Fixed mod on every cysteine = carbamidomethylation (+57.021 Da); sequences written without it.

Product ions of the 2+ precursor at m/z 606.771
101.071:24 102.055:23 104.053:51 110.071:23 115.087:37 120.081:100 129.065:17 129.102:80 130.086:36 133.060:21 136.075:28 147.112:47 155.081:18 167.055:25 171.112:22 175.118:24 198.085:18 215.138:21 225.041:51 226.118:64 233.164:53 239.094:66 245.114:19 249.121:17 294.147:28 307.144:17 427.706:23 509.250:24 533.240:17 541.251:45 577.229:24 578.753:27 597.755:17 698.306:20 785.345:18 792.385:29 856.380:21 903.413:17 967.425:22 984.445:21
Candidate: MPQASFQEM[+15.9949]K, confident, 99%
PTMs: oxidation on M9
Chemical formula: C51H81N13O17S2
Monoisotopic mass: 1211.5315 Da
Bond coverage: 7 of 9
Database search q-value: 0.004
Source protein: Albumin 2-like (LOC106570911, A0A1S3M7K5)
Protein positions: 241-250
Organism: Salmo salar
Neutral mass: 1211.527 Da
Residues whose order the peaks leave open: F6-E8
Peaks accounted for: {"Imm-F": 120.08, "y1-H2O": 129.10, "Imm-M": 104.05, "y1": 147.11, "y9^2+": 541.25, "y1-NH3": 130.09, "y7-CH4SO": 792.39, "y2": 294.15, "y9-CH4SO^2+": 509.25, "Imm-Q": 101.07, "Imm-E": 102.06, "y8-NH3": 967.43, "y8": 984.45, "y7": 856.38, "y5": 698.31, "y6": 785.35, "y4-H2O": 533.24}

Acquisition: The biological source of the sample is Salmo salar. Sample conditions: material: blood serum. The protease here was trypsin. Fragment spectra were generated by HCD and measured on Q Exactive.